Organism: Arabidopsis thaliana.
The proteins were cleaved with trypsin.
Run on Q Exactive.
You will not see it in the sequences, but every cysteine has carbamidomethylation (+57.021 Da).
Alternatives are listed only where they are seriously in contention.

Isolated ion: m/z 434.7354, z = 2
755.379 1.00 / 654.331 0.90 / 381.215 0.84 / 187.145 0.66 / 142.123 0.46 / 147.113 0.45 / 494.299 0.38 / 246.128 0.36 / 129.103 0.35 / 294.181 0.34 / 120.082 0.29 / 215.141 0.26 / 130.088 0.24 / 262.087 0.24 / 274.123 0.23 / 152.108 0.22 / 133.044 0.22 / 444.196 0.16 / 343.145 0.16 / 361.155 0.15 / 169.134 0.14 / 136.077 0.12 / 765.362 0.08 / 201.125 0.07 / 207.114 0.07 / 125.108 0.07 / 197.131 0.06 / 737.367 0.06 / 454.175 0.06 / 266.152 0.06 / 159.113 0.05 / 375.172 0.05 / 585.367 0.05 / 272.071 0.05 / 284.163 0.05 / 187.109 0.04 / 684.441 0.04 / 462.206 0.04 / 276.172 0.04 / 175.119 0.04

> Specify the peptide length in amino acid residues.
7 amino acid residues.

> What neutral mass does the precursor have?
The neutral mass is 867.456 Da, from (m/z − 1.00728) × 2.

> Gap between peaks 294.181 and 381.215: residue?
Spacing 87.034 -> serine (S), residue mass 87.032.

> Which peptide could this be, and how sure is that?
LTCISFK (prob. 95%)

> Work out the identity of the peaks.
immonium F (120.082), y(1)-H2O (129.103), y(1)-NH3 (130.088), immonium C(cam) (133.044), y(1) (147.113), a(2) (187.145), b(2)-H2O (197.131), internal IS (201.125), b(2) (215.141), internal CI-CO (246.128), internal TC (262.087), internal CI (274.123), y(2)-H2O (276.172), y(2) (294.181), internal CIS-H2O (343.145), internal CIS (361.155), b(3) (375.172), y(3) (381.215), internal TCIS (462.206), y(4) (494.299), y(5) (654.331), y(6)-H2O (737.367), y(6) (755.379)